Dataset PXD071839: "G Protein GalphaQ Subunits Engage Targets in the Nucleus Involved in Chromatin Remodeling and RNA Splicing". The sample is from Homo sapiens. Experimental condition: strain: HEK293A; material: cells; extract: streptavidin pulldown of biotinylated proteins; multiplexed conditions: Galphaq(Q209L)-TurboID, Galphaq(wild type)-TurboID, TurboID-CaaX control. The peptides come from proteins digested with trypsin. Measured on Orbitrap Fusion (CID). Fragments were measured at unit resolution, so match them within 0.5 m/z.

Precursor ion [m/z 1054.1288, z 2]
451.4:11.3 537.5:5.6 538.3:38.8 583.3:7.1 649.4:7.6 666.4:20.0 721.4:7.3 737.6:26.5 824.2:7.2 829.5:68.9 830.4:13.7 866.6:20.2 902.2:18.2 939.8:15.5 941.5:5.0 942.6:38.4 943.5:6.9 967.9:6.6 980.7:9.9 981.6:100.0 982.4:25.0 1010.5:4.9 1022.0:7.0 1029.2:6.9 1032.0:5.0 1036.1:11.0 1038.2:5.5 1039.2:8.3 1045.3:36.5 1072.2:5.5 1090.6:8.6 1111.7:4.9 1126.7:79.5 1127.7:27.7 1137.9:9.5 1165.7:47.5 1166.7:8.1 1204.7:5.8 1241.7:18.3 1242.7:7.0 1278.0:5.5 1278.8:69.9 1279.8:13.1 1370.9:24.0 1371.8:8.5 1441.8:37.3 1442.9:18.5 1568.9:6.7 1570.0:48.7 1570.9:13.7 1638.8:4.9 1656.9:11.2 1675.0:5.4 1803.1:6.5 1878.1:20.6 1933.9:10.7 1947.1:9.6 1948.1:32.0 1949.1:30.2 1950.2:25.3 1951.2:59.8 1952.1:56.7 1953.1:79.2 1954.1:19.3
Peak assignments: 451.4 y1; 538.3 y2; 583.3 b5^2; 649.4 y3-17; 666.4 y3; 721.4 b7^2; 737.6 b1; 829.5 y4; 830.4 y4 isotope; 866.6 b2; 942.6 y5; 943.5 y5 isotope; 981.6 b3; 982.4 b3 isotope; 1045.3 prec-18^2; 1126.7 y7; 1127.7 y7 isotope; 1165.7 b5; 1166.7 b5 isotope; 1241.7 y8; 1242.7 y8 isotope; 1278.8 b6; 1279.8 b6 isotope; 1370.9 y9; 1371.8 y9 isotope; 1441.8 b7; 1442.9 b7 isotope; 1570.0 b8; 1570.9 b8 isotope; 1638.8 b9-18; 1656.9 b9
Call: [TMTpro]-K[TMTpro]EDALLYQSK[TMTpro]
Confidence in the match: 99%
Lower-ranked matches: n/a
Chemical formula: C77[13C]21H162N16[15N]6O27
Calculated monoisotopic mass: 2106.2506 Da
Bond coverage: 8 of 9
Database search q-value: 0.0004
Species: Homo sapiens
Measured neutral mass: 2106.243 Da